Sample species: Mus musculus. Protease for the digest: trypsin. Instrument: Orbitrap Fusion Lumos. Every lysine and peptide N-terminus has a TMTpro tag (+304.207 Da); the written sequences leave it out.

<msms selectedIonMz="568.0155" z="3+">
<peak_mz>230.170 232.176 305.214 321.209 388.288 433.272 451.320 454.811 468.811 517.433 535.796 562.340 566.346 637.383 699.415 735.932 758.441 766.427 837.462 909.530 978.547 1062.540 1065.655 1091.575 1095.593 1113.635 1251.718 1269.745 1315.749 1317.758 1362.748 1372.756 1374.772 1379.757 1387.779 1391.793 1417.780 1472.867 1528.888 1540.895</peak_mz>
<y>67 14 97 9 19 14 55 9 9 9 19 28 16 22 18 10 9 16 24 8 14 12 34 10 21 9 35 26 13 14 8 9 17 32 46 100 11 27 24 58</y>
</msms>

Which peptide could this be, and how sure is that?
  QKAEADK | 99%

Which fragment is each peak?
tag ion 305.214, b1 433.272, y1 451.320, b3 2+ 468.811, parent-NH3 3+ 562.340, y2 566.346, y3 637.383, y4 766.427, y5 837.462, b4 1065.655, b6 1251.718

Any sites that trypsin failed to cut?
1 found, after K2.

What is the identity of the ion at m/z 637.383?
It is y3 at m/z 637.383: the last 3 residues (ADK), charge 1+.

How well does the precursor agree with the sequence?
Theoretical m/z 568.0154; mass error +0.2 ppm.

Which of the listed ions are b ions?
b1, b3, b4 and b6.